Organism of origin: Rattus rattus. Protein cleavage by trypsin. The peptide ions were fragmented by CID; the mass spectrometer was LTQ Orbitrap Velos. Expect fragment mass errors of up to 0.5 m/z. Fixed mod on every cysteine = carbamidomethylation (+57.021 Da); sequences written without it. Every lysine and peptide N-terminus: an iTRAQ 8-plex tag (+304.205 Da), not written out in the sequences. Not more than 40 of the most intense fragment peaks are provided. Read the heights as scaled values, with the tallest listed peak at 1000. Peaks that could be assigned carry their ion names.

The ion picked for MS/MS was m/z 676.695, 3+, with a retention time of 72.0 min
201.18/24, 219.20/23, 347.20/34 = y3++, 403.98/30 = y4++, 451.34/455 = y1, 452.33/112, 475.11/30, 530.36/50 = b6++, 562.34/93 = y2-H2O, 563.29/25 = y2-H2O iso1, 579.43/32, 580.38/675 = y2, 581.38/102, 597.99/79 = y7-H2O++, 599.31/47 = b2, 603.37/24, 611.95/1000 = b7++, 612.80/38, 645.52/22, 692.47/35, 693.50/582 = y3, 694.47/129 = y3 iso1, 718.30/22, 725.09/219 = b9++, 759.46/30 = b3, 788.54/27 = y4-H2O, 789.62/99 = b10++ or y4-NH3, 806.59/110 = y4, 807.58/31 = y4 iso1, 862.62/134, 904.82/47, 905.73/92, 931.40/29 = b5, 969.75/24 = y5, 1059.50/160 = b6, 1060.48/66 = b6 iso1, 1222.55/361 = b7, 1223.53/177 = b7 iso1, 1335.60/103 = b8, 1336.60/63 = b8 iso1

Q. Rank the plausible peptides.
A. {"FFCGDQYILEK": 0.99}

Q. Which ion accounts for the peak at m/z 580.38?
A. For m/z 580.38, the assignment is y2: the last 2 residues (EK), charge 1+.

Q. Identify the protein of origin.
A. Crystallin beta-gamma domain containing 3 (Crybg3, M0RDY6, Rattus norvegicus), residues 2605 to 2615; it is shared, with other genes numbering 1.

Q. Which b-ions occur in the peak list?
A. b2, b3, b5, b6, b7, b8 and b9.

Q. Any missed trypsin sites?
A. Missed sites: 0.